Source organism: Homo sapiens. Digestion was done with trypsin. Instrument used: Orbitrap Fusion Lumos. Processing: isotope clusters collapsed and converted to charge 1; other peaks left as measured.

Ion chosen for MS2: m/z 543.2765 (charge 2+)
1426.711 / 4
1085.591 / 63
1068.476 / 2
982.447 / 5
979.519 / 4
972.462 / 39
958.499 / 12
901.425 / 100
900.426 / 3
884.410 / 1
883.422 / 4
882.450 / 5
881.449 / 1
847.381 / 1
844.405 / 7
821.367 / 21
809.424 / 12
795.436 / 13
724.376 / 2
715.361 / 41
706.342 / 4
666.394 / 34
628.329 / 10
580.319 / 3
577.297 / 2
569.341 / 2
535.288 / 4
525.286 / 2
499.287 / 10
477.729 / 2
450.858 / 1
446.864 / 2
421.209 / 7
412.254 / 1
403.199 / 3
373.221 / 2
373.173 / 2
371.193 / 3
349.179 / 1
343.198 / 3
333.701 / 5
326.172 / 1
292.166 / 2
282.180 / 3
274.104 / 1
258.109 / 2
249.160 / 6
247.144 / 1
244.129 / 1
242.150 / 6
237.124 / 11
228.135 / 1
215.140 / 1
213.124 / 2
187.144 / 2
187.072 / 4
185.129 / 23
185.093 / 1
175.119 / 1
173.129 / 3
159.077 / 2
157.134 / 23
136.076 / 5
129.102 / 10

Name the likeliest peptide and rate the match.
LAGESESNLR[+10.0083]
ID confidence: 99%

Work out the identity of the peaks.
m/z 412.254: y3
m/z 499.287: y4
m/z 628.329: y5
m/z 715.361: y6
m/z 844.405: y7
m/z 972.462: y9
m/z 185.129: b2
m/z 242.150: b3
m/z 371.193: b4
m/z 901.425: b9
m/z 349.179: y6-H2O++
m/z 477.729: y9-H2O++
m/z 883.422: b9-H2O
m/z 157.134: a2
m/z 343.198: a4
m/z 159.077: int(GE-CO)
m/z 187.072: int(GE)
m/z 228.135: int(NL)
m/z 258.109: int(AGE)
m/z 274.104: int(GES)

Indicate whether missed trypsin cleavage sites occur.
No missed cleavages.

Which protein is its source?
Transitional endoplasmic reticulum ATPase (VCP, P55072), residues 278 to 287.

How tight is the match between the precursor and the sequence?
The computed m/z is 543.2767; the error is therefore -0.3 ppm.

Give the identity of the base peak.
m/z 901.425 represents b9, namely the first 9 residues (LAGESESNL), charge 1+.